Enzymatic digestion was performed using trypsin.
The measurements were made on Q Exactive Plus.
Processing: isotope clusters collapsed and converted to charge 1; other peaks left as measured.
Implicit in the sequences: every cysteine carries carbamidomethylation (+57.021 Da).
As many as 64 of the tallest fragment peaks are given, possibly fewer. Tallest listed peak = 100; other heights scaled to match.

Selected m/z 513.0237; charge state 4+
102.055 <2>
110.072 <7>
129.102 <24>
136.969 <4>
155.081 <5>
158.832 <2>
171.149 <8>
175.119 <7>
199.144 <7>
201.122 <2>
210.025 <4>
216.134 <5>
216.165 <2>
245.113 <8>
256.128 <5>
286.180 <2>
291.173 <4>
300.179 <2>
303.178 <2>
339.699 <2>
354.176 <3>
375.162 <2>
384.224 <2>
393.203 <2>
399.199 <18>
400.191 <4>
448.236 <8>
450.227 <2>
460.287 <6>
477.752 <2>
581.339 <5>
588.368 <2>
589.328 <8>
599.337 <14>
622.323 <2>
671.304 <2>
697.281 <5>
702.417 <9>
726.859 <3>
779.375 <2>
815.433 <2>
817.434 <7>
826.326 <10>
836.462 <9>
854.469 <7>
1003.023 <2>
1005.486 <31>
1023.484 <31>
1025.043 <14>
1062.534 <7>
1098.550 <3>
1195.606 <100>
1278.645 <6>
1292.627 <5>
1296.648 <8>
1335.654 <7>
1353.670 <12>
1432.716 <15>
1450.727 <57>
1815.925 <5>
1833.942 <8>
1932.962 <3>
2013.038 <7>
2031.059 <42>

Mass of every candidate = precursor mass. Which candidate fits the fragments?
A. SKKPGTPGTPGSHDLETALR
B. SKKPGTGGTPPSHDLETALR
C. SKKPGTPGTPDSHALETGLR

Final answer: A, SKKPGTPGTPGSHDLETALR.

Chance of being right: 99%
Fragment assignments: {"y1 +R": 175.12, "y4 +TAL": 460.29, "y5 +E": 589.33, "y6 +L": 702.42, "y7 +D": 817.43, "y8++ +H": 477.75, "y10 +GS": 1098.55, "y11 +P": 1195.61, "y12 +T": 1296.65, "y13 +G": 1353.67, "y14 +P": 1450.73, "y18": 1833.94, "b2 +SK": 216.13, "b6++": 300.18, "b9 +PGT": 854.47, "y12-H2O": 1278.65, "y13-H2O": 1335.65, "y14-H2O": 1432.72, "y18-H2O": 1815.93, "b6-H2O": 581.34, "b6-H2O++": 291.17, "b7-H2O++": 339.70, "b9-H2O": 836.46, "prec++": 1025.04, "internal-PG": 155.08, "internal-PGT": 256.13, "internal-KPGT": 384.22, "immonium E": 102.06, "immonium H": 110.07}